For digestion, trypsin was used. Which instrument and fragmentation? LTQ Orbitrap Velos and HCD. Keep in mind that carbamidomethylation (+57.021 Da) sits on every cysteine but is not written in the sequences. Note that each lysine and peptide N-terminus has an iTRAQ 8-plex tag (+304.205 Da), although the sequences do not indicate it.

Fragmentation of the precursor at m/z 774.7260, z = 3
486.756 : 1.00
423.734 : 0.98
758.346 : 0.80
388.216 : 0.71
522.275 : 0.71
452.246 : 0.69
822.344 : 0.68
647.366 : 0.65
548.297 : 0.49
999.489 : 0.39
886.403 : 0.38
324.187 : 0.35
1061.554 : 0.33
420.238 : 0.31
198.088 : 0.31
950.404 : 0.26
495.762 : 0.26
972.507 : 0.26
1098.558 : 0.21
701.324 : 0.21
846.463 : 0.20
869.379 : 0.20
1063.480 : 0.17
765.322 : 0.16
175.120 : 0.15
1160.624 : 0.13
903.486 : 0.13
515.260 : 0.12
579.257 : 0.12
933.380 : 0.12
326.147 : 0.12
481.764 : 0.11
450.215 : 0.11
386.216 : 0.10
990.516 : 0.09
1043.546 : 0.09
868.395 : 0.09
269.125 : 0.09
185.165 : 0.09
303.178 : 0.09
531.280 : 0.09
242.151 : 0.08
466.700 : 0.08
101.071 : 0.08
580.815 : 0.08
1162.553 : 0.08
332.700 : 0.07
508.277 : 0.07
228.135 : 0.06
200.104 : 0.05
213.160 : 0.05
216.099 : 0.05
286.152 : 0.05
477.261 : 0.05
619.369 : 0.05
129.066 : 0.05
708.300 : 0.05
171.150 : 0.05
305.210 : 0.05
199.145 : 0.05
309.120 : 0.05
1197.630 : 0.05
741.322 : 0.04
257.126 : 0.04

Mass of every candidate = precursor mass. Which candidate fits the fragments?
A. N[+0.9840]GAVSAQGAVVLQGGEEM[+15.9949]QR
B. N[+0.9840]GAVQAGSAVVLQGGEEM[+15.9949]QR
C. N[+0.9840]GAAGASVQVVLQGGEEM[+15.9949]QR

Choose B, N[+0.9840]GAVQAGSAVVLQGGEEM[+15.9949]QR.

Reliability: high
Assigned peaks: 101.071 is Imm-Q | 175.120 is y1 | 198.088 is int(AGS-H2O) | 216.099 is int(AGS) | 228.135 is int(GAV) | 257.126 is int(QAG) | 286.152 is y2-NH3 | 303.178 is y2 | 305.210 is whole tag | 386.216 is y3-CH4SO | 420.238 is b1 | 450.215 is y3 | 466.700 is y8-H2O^2 | 477.261 is b2 | 515.260 is y4-CH4SO | 548.297 is b3 | 579.257 is y4 | 619.369 is a4 | 647.366 is b4 | 701.324 is y6-CH4SO | 708.300 is y5 | 758.346 is y7-CH4SO | 765.322 is y6 | 822.344 is y7 | 846.463 is b6 | 886.403 is y8-CH4SO | 903.486 is b7 | 933.380 is y8-NH3 | 950.404 is y8 | 972.507 is b8-H2O | 990.516 is b8 | 999.489 is y9-CH4SO | 1043.546 is b9-H2O | 1061.554 is b9 | 1063.480 is y9 | 1098.558 is y10-CH4SO | 1160.624 is b10 | 1162.553 is y10 | 1197.630 is y11-CH4SO